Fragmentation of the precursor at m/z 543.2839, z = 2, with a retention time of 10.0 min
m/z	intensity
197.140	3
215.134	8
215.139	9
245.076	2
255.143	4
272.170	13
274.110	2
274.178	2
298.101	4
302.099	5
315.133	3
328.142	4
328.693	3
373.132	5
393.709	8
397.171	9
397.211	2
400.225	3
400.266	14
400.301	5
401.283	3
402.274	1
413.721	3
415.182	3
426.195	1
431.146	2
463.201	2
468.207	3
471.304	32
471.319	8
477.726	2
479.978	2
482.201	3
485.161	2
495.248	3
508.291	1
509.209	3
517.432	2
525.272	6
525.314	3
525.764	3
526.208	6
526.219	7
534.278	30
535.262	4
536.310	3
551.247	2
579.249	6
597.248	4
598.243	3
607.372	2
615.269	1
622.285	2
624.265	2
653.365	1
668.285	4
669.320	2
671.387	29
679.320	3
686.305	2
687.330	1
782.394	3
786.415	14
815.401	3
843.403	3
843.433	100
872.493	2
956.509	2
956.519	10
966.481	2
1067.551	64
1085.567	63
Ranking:
1. EIGDEAAKPR, secure
Molecular formula: C45H76N14O17
Calculated monoisotopic mass: 1084.5513 Da
Error: +1.8 ppm
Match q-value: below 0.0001
Assigned peaks: 215.139 (a(2)) | 245.076 (int(DE)) | 255.143 (y(2)-NH3) | 272.170 (y(2)) | 302.099 (int(GDE)) | 393.709 (y(7)++) | 397.171 (b(4)-H2O) | 400.266 (y(3)) | 415.182 (b(4)) | 471.304 (y(4)) | 525.314 (y(5)-NH3) | 526.219 (b(5)-H2O) | 534.278 (precursor-H2O++) | 597.248 (b(6)-H2O) | 615.269 (b(6)) | 653.365 (y(6)-H2O) | 668.285 (b(7)-H2O) | 671.387 (y(6)) | 686.305 (b(7)) | 786.415 (y(7)) | 843.433 (y(8)) | 956.519 (y(9)) | 1085.567 (precursor)

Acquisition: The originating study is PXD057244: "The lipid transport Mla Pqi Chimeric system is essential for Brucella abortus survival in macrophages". Biological source: Brucella abortus. Sample conditions: material: cell lysate; extract: Strep-tag affinity pull-down of MpcA (MagStrep XT beads). The proteins underwent trypsin digestion. Instrument: timsTOF Pro.